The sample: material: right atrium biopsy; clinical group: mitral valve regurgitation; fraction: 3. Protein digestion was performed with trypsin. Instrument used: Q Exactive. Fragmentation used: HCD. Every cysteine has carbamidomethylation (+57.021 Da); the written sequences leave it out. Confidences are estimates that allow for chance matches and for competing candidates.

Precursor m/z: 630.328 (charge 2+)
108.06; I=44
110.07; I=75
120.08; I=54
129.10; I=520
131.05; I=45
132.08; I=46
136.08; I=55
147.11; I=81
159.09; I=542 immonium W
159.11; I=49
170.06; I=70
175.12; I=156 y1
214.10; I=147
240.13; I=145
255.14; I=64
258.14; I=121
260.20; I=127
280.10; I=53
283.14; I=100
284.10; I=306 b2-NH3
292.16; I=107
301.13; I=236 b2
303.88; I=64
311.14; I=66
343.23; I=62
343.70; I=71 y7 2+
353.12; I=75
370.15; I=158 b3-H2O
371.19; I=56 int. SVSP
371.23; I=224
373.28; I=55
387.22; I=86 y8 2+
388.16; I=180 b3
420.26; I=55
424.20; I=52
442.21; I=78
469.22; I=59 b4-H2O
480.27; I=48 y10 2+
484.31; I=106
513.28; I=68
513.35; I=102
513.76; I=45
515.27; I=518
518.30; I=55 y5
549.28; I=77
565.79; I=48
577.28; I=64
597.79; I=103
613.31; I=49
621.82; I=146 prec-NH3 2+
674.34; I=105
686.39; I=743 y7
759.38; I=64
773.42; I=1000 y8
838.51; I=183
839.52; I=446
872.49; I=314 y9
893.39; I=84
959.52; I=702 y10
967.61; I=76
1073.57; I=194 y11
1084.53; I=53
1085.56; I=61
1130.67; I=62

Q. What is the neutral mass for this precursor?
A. 1258.641 Da. Working: subtract the proton mass 1.00728 from the m/z, then multiply by 2.

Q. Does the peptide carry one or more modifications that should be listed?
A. No modifications to list.

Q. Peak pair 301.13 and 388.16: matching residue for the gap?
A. The residue matching the gap of 87.03 is serine (S), residue mass 87.03.

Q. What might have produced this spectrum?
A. WNSVSPASAGKR
Confidence: 99%

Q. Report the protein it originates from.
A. Protein LYRIC (MTDH, Q86UE4), residues 304 to 315.

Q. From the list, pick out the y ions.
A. y1, y5, y7, y8, y9, y10 and y11.

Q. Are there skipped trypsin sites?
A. Total missed: 1 (after K11).

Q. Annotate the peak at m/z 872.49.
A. The identity of the m/z 872.49 peak is y9: the last 9 residues (VSPASAGKR), charge 1+.